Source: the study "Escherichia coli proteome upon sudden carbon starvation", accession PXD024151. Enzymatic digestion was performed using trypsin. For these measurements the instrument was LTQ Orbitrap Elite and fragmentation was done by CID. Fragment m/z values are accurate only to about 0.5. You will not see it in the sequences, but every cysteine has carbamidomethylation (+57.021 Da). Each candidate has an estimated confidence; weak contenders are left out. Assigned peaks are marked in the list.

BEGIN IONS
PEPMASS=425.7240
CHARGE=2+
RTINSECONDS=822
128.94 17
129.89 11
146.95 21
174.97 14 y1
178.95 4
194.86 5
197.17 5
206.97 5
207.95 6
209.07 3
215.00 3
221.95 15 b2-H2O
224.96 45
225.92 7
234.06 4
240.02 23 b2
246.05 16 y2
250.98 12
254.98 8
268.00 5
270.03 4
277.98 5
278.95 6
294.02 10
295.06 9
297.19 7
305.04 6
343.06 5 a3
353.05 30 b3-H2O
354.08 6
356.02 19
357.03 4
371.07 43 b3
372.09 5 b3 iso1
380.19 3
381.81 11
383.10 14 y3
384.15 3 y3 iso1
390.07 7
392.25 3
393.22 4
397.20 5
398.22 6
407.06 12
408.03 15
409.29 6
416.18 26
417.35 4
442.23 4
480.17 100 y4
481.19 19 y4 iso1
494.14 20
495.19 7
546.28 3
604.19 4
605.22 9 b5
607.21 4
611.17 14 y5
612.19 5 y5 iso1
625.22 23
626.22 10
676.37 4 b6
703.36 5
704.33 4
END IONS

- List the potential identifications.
  * [Gln->pyro-Glu]-QKMPHAR - 99%

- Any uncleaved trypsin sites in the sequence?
  missed=1; after K2.

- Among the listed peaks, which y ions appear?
  y1, y2, y3, y4 and y5.

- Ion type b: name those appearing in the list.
  b2, b3, b5 and b6.